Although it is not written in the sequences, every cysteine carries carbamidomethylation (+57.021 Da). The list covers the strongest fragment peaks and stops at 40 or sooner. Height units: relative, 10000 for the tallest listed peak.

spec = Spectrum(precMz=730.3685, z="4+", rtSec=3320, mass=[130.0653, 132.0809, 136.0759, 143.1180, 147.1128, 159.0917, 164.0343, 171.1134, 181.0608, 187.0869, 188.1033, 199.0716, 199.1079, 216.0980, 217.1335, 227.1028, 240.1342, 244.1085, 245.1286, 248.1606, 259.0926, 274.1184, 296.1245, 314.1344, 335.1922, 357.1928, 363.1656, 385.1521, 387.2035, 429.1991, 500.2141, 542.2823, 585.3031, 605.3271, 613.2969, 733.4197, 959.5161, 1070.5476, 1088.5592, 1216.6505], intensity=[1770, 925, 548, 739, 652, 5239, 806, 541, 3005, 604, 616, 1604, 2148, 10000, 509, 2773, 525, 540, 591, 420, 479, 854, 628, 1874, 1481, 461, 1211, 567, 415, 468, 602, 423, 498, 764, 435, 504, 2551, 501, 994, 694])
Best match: SQFPESWLWGIEELKEPEKNGVSTK [90%]
Chemical formula: C133H200N32O42 | Calculated monoisotopic mass: 2917.4498 Da | Share of listed intensity explained: 71% | Backbone bonds with an ion: 10 of 24 | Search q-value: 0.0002 | Species: Equus caballus | Precursor neutral mass: 2917.445 Da
Labelled peaks:
143.12,internal GI-CO
147.11,y1
171.11,internal GI
188.10,a2
199.07,b2-NH3
199.11,internal PE-CO
216.10,b2
217.13,internal FP-CO
227.10,internal PE
244.11,internal WG
245.13,internal FP
248.16,y2
259.09,internal EE
274.12,internal SW
296.12,internal PES-H2O
314.13,internal PES
335.19,y3
357.19,internal LWG
363.17,b3
387.20,internal SWL
429.20,internal GIEE
500.21,internal PESW
605.33,y6
613.30,internal PESWL
733.42,y7
959.52,y9
1070.55,y10-H2O
1088.56,y10
1216.65,y11

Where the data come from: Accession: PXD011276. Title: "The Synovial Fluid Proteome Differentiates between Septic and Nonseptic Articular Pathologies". Organism of origin: Equus caballus. Synovial fluid treated with hyaluronidase, low-abundance proteins enriched with ProteoMiner beads, on-bead trypsin digestion with RapiGest; nano-LC C18 2 h gradient, Q Exactive HF positive DDA top12 HCD; Progenesis QI label-free quantification. Sample conditions: material: synovial fluid; health: healthy; collection: post mortem, abattoir; extract: ProteoMiner low-abundance protein enrichment, on-bead tryptic digest. Digestion enzyme: trypsin.